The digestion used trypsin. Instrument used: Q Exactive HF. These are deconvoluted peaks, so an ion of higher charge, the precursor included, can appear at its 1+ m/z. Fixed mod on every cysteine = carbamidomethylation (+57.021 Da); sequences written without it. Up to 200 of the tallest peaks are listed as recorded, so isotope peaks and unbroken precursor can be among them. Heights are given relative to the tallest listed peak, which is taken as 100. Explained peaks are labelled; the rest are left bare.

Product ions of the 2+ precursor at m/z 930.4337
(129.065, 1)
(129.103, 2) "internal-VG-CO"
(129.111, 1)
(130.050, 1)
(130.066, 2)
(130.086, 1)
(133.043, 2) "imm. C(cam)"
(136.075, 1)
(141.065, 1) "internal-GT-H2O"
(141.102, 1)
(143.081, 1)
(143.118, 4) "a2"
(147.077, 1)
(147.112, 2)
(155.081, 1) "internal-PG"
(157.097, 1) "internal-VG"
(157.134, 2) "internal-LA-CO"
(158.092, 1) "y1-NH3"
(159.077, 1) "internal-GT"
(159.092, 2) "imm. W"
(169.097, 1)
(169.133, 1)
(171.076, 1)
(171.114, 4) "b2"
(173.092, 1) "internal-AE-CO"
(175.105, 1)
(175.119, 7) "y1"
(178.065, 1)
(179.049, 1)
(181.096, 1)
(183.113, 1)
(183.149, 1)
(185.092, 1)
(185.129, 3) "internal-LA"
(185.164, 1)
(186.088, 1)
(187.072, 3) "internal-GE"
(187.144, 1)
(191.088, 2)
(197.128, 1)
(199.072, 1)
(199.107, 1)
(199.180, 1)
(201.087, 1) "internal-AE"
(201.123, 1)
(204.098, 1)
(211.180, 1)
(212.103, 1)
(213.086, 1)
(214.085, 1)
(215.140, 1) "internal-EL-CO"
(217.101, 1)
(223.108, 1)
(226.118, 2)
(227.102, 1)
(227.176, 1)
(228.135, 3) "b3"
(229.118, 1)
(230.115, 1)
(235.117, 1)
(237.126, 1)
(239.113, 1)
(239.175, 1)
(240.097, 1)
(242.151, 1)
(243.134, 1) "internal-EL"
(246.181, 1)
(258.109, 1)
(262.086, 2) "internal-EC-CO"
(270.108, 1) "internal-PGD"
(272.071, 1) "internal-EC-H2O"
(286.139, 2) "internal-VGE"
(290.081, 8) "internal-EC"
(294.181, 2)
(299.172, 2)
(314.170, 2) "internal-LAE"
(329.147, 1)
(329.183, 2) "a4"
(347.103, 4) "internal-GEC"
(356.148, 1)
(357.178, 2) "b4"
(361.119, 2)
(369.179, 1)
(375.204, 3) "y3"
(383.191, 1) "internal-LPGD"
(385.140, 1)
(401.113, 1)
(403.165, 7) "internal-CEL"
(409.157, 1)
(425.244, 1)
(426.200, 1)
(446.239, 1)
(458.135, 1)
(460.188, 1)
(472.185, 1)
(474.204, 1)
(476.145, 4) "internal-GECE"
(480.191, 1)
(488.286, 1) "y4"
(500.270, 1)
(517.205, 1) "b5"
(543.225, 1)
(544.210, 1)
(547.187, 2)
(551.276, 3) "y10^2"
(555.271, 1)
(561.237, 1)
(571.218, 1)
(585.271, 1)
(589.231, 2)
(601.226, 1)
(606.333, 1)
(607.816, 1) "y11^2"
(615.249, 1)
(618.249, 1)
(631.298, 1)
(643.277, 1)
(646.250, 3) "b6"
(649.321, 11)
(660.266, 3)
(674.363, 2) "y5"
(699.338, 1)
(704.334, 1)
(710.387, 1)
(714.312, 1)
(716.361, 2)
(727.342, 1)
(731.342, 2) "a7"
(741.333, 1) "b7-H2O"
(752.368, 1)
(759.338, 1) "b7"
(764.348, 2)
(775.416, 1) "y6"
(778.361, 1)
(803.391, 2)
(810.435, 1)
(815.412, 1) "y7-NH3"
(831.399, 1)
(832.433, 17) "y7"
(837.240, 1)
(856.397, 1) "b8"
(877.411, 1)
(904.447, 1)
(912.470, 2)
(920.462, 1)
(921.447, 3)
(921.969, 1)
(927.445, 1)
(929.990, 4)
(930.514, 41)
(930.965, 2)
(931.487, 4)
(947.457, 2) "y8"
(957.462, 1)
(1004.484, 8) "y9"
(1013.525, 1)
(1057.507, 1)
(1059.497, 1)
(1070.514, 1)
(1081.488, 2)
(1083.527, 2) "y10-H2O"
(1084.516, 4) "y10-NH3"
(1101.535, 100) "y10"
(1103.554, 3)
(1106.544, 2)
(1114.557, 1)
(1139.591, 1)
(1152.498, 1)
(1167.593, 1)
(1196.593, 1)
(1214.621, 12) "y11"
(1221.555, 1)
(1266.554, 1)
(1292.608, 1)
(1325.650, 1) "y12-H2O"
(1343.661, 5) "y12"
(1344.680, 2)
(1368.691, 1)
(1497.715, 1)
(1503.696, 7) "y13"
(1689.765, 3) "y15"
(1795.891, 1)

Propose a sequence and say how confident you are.
AVGECELPGDGTWLAER, probability 99%

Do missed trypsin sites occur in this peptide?
Zero.

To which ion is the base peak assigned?
Identity of m/z 1101.535: y10 - the last 10 residues (PGDGTWLAER), charge 1+.

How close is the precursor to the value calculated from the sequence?
The theoretical m/z is 930.4333, which gives an error of +0.5 ppm.

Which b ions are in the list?
b2, b3, b4, b5, b6, b7 and b8.